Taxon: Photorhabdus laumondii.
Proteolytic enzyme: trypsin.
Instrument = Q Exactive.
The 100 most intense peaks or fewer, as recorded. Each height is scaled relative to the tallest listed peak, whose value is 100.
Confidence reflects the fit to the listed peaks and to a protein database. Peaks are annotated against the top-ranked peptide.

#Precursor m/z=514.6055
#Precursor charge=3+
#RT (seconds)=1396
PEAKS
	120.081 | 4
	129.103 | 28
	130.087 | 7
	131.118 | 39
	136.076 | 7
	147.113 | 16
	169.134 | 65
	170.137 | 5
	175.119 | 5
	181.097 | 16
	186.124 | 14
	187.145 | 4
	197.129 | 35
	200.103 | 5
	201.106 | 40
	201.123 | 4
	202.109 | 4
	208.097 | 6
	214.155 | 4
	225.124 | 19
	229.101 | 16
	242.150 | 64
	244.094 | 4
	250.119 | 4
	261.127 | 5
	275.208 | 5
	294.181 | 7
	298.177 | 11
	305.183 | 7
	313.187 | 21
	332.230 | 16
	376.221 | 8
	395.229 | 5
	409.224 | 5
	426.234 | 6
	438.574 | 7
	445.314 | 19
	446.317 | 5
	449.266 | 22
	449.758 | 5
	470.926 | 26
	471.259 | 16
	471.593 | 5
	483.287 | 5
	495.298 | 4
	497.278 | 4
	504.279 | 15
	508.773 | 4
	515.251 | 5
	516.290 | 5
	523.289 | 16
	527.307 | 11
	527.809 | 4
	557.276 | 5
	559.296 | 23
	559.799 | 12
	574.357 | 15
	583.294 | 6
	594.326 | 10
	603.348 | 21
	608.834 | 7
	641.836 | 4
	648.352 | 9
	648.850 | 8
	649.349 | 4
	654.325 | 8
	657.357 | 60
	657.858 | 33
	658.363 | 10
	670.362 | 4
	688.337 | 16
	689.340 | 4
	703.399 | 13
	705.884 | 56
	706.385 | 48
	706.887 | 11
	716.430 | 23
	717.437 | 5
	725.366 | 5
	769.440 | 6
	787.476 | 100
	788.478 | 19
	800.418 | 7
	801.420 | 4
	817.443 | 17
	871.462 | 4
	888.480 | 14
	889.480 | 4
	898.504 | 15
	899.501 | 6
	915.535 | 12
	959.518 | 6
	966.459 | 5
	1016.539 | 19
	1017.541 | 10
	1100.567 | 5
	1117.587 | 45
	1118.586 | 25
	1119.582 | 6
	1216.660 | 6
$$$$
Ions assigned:
ion	m/z
y1-H2O	129.10
y1-NH3	130.09
y1	147.11
int. GAA	200.10
a2	201.11
a2+i	202.11
b2	229.10
y2	275.21
int. PPV	294.18
int. PVT	298.18
y3	332.23
int. PPVT	395.23
y7^2	409.22
int. PVTGA	426.23
y13^3	438.57
y4	445.31
y4+i	446.32
y14^3	470.93
y14^3+i	471.26
y14^3+2i	471.59
int. PVTGAA	497.28
y10^2	508.77
int. PPVTGA	523.29
y11^2	559.30
y11^2+i	559.80
y5	574.36
b6	583.29
y12^2	608.83
y13-H2O^2	648.35
y13-H2O^2+i	648.85
y13-H2O^2+2i	649.35
b7	654.33
y13^2	657.36
y13^2+i	657.86
y13^2+2i	658.36
y6	703.40
y14^2	705.88
y14^2+i	706.39
y14^2+2i	706.89
b8	725.37
y7-NH3	800.42
y7-NH3+i	801.42
y7	817.44
y8	888.48
y8+i	889.48
y9	959.52
y10	1016.54
y10+i	1017.54
y11-NH3	1100.57
y11	1117.59
y11+i	1118.59
y11+2i	1119.58
y12	1216.66
Possible sequences:
#1 MPPVTGAANEELGKK, 0.99
Mods: none
Calculated mass: 1540.7919 Da
Error: +1.8 ppm
Intensity explained: 53%
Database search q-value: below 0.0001
From protein: Protein-export membrane protein SecF (secF, A0A6L9JJV5)
Measured neutral mass: 1540.795 Da
Residues whose order the peaks leave open: none
Another precursor seems to contribute: IQALVQASAK, charge 2, m/z 514.81; its peaks: b2 242.15, y3 305.18, b3 313.19, y4 376.22, y5 504.28, y6 603.35, y7 716.43, y8 787.48, y9 915.54